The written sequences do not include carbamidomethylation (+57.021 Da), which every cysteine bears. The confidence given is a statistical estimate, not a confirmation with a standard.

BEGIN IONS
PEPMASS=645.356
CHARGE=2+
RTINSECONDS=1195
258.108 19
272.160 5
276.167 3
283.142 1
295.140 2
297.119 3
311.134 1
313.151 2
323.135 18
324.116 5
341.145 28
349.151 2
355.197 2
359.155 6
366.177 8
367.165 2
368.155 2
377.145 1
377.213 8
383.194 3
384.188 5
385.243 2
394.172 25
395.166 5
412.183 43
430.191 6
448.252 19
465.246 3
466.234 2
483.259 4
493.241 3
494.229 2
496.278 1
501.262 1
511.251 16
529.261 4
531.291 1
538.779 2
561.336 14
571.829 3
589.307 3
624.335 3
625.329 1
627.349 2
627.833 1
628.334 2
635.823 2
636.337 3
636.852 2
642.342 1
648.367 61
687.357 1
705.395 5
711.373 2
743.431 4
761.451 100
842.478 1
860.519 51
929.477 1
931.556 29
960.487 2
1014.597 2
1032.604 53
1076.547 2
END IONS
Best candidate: EQTAVLSIATTR, probability 99%
PTMs: none
Chemical formula: C54H96N16O20
Explained intensity: 77%
Cleavages seen: 9 of 11
Marked peaks: 258.108 -> b2 | 272.160 -> internal TAV | 276.167 -> y2 | 341.145 -> b3-H2O | 359.155 -> b3 | 377.213 -> y3 | 385.243 -> internal TAVL | 412.183 -> b4-H2O | 430.191 -> b4 | 448.252 -> y4 | 511.251 -> b5-H2O | 529.261 -> b5 | 561.336 -> y5 | 571.829 -> y11-H2O 2+ | 624.335 -> b6-H2O | 642.342 -> b6 | 648.367 -> y6 | 711.373 -> b7-H2O | 761.451 -> y7 | 860.519 -> y8 | 931.556 -> y9 | 1014.597 -> y10-H2O | 1032.604 -> y10

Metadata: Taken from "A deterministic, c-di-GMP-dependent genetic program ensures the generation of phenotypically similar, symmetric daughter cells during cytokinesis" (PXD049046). Taxonomy: Myxococcus xanthus. Conditions of this sample: material: cells; treatment: biotin 100 µM and cephalexin 35 µg/ml; time: 4 h; medium: 1% CTT liquid medium; extract: streptavidin enrichment of biotinylated proteins, on-bead tryptic digest. The peptides come from proteins digested with trypsin. Acquisition details: instrument Orbitrap Exploris 480, fragmentation HCD.